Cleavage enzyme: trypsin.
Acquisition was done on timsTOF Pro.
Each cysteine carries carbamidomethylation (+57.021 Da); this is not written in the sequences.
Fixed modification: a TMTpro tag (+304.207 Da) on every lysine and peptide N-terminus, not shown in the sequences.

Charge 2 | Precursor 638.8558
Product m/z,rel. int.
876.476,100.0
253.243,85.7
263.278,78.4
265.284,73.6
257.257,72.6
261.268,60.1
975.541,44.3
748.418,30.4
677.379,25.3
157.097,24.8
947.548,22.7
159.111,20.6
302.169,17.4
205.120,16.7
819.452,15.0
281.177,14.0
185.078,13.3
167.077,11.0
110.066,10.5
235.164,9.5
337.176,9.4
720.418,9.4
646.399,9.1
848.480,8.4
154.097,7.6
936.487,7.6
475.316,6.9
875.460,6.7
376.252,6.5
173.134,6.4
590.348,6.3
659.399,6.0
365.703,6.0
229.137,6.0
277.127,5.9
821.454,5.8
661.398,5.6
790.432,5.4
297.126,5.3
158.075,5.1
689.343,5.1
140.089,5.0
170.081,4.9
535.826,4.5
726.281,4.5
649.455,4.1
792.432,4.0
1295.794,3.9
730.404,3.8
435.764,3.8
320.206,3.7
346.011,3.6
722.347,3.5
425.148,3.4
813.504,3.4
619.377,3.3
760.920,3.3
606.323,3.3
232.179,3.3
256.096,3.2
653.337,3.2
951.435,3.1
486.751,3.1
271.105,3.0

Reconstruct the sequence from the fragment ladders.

The precursor has m/z 638.8558 and charge 2+, which gives a neutral mass of 1275.697 Da.

Series: b; read from: N-terminus; start: a proton (1.007):
b1 376.252: +375.245 = A with the terminal +304.21
b2 475.316: +99.064 = V
b3 590.348: +115.032 = possibly D
b4 677.379: +87.031 = S
b5 748.418: +71.039 = A
b6 819.452: +71.034 = A
b7 876.476: +57.024 = G
b8 975.541: +99.065 = V
Step from the final b ion to the whole peptide (MH+ - H2O): 283.15 = residues left unassigned

Combined: AV[gap 115.032]SAAGV[gap 283.15]. These steps give only the mass of each gap.

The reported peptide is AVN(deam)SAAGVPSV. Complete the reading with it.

- N(deam): calculated 115.027, observed 115.032
- PSV: calculated 283.153, observed 283.15
Total: 1275.700 Da calculated, 1275.697 Da from the precursor.

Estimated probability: 0.99
Fragment annotation: 876.476 (b7), 975.541 (b8), 748.418 (b5), 677.379 (b4), 947.548 (a8), 302.169 (y3), 205.120 (y2), 819.452 (b6), 720.418 (a5), 848.480 (a7), 475.316 (b2), 376.252 (b1), 590.348 (b3), 730.404 (b5-H2O)